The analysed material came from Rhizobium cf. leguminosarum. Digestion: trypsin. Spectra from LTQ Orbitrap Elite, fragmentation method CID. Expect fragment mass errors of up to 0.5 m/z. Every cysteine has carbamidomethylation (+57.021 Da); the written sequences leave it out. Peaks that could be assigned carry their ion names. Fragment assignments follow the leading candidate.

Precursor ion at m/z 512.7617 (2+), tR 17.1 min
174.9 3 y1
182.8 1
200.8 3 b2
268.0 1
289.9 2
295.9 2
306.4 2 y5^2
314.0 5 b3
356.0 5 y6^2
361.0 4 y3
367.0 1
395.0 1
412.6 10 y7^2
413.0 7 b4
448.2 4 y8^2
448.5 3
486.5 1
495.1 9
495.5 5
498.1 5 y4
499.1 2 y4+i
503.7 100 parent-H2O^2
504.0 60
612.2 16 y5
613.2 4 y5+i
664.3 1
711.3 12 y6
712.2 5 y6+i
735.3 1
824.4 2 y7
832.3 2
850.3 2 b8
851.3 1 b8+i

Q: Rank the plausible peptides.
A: EAIVNHADR
Certainty: 0.99
Alternative assignments: none

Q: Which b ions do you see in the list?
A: b2, b3, b4 and b8.

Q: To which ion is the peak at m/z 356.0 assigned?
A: The signal at m/z 356.0 corresponds to y6^2, namely the last 6 residues (VNHADR), charge 2+.